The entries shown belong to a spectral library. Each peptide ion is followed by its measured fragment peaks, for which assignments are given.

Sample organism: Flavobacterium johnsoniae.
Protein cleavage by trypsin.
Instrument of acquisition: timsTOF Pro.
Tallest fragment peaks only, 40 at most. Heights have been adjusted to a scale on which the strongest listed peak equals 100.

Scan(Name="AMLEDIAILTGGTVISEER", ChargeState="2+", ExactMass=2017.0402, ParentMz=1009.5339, peak_list=[(358.164, 14, "internal LED"), (359.205, 9), (374.177, 8, "internal MLE"), (411.186, 11), (433.204, 8, "y3"), (445.211, 18, "b4"), (500.289, 9), (512.336, 7), (520.235, 42, "y4"), (542.282, 9), (560.238, 23, "b5"), (597.318, 12), (614.307, 8), (631.278, 11), (633.318, 11, "y5"), (645.321, 9), (656.319, 7), (673.324, 27, "b6"), (716.373, 13), (726.405, 13), (727.400, 13), (744.362, 47, "b7"), (746.358, 7), (768.451, 7), (813.413, 7), (834.440, 7), (840.486, 13), (857.451, 57, "b8"), (890.458, 36, "y8"), (947.480, 58, "y9"), (958.468, 8), (970.544, 9, "b9"), (971.533, 10), (1048.493, 12), (1048.531, 100, "y10"), (1161.615, 90, "y11"), (1274.702, 12, "y12"), (1275.701, 21), (1345.744, 11, "y13"), (1346.725, 9)])
Conf.: near certain, 99%

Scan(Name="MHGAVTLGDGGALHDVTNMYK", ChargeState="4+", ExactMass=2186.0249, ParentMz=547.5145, peak_list=[(221.101, 6), (302.198, 5), (324.678, 5), (333.685, 5), (367.196, 4), (384.195, 6, "b8(2+)"), (397.165, 8, "b4"), (431.193, 5), (496.230, 19, "b5"), (504.234, 20, "y8(2+)"), (530.497, 5), (544.233, 7), (550.263, 5), (555.261, 6, "y4"), (561.260, 5), (579.240, 5), (579.267, 46, "b6-H2O"), (581.327, 5), (592.317, 5), (592.826, 5), (595.740, 7), (596.298, 5, "y10(2+)"), (597.278, 38, "b6"), (624.803, 6, "y11(2+)"), (650.323, 5, "b14-H2O(2+)"), (653.304, 11), (653.322, 17, "y12(2+)"), (686.676, 7), (727.872, 9), (731.328, 11), (755.382, 6, "y6"), (762.398, 6), (787.429, 5), (795.867, 6, "y15(2+)"), (871.409, 5), (1046.571, 5), (1420.640, 17, "y13"), (1477.668, 100, "y14"), (1538.803, 13), (1990.697, 6)])
Conf.: near certain, 99%

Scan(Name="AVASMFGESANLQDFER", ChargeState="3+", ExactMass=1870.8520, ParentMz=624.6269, peak_list=[(283.631, 41, "y4(2+)"), (289.743, 34), (290.097, 26), (347.661, 28, "y5(2+)"), (358.134, 24), (396.194, 39), (409.190, 23), (426.700, 30), (451.234, 43, "y3"), (473.218, 54), (486.207, 24), (516.249, 24), (540.718, 26), (566.257, 47, "y4"), (594.252, 48), (642.613, 28), (685.270, 24), (694.283, 33), (694.315, 83, "y5"), (697.821, 28, "y12-H2O(2+)"), (698.319, 28, "y12-NH3(2+)"), (699.822, 26), (707.332, 23), (751.402, 31), (769.386, 24), (772.336, 33, "y13(2+)"), (798.854, 25), (807.395, 27, "y6"), (815.875, 24, "y14(2+)"), (833.365, 39), (855.348, 27), (901.421, 28), (921.457, 34, "y7"), (933.448, 30), (1003.464, 24), (1047.440, 27, "b11-H2O"), (1208.557, 26, "y10"), (1265.583, 63, "y11"), (1684.736, 94, "y15-NH3"), (1701.767, 100, "y15")])
Conf.: near certain, 99%